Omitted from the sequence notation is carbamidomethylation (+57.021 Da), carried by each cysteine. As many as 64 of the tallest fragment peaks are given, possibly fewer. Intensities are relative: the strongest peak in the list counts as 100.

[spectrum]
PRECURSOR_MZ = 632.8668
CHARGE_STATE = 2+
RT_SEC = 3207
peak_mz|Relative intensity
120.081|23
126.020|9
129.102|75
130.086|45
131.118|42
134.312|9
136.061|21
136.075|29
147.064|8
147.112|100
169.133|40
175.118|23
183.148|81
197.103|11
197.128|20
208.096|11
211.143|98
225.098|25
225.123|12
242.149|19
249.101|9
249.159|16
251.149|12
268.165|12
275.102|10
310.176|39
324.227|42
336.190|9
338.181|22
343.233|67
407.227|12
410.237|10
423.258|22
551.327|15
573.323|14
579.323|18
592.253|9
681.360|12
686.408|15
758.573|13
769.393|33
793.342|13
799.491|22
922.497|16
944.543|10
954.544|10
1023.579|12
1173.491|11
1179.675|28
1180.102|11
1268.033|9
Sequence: LQSHLLTEPVK (confidence 99%)
Elemental formula: C57H97N15O17
Monoisotopic mass: 1263.7187 Da
Mass error: +0.3 ppm
Intensity explained: 36%
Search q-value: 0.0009
Protein match: Tripartite motif-containing protein 16 (TRIM16, O95361)
Location: 114-124
Residues the ladder does not order: L1-Q2, S3-H4, T7-E8, P9-V10
Assigned peaks: 147.112 y1 | 343.233 y3 | 573.323 y5 | 686.408 y6 | 799.491 y7 | 1023.579 y9 | 242.149 b2 | 579.323 b5 | 922.497 b8 | 129.102 y1-H2O | 130.086 y1-NH3 | 225.123 b2-NH3 | 551.327 a5 | 338.181 internal SHL

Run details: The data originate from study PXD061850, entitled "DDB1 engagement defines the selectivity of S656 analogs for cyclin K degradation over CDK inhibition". Sample: Homo sapiens. Enzyme: trypsin. Instrument: Q Exactive HF (fragmentation by HCD).